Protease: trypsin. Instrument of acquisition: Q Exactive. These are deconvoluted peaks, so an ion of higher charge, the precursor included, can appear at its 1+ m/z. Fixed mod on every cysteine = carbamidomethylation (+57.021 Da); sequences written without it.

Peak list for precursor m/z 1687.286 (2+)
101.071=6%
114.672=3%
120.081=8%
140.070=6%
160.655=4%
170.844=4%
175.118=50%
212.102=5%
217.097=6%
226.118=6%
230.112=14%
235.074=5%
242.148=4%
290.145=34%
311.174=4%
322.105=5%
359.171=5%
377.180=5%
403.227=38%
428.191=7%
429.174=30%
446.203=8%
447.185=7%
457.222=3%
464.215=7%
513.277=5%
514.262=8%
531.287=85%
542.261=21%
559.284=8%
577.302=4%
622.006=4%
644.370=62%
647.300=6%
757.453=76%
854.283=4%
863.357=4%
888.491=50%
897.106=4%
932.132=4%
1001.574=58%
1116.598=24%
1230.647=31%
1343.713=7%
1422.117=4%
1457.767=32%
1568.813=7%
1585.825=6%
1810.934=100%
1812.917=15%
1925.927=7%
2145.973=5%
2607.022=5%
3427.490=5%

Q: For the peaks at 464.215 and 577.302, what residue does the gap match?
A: Here the gap is 113.087, a match for leucine or isoleucine (L/I) with its residue mass of 113.084.

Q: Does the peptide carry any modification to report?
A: Yes. Reportable: oxidation on M8.

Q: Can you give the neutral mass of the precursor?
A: 3372.557 Da, obtained as 2 × (m/z − 1.00728).

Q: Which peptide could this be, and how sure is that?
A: {"QTFSISSM[Oxidation]SENGYDPQQNLNDLMLLQLDR": "99%"}

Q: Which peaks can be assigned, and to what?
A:
m/z 1810.934: y15+
m/z 531.287: y4+
m/z 757.453: y6+
m/z 644.370: y5+
m/z 1001.574: y8+
m/z 888.491: y7+
m/z 175.118: y1+
m/z 403.227: y3+
m/z 290.145: y2+
m/z 1457.767: y12+
m/z 1230.647: y10+
m/z 1116.598: y9+
m/z 230.112: b2+
m/z 446.203: b4-H2O+
m/z 120.081: imm F
m/z 559.284: b5-H2O+
m/z 514.262: y4-NH3+
m/z 1568.813: y13-NH3+
m/z 1343.713: y11+
m/z 464.215: b4+
m/z 447.185: b4-NH3+
m/z 647.300: b6-NH3+
m/z 101.071: a1+
m/z 226.118: int(PQ)
m/z 1585.825: y13+
m/z 212.102: b2-H2O+
m/z 235.074: int(SM[Oxidation])
m/z 513.277: y4-H2O+
m/z 359.171: b3-H2O+
m/z 377.180: b3+
m/z 322.105: int(SSM[Oxidation])
m/z 577.302: b5+
m/z 242.148: int(LQ)

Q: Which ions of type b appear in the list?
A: b2, b3, b4 and b5.

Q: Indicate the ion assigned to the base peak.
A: m/z 1810.934 represents y15+, namely the last 15 residues (PQQNLNDLMLLQLDR), charge 1+.

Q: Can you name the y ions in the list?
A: y1, y2, y3, y4, y5, y6, y7, y8, y9, y10, y11, y12, y13 and y15.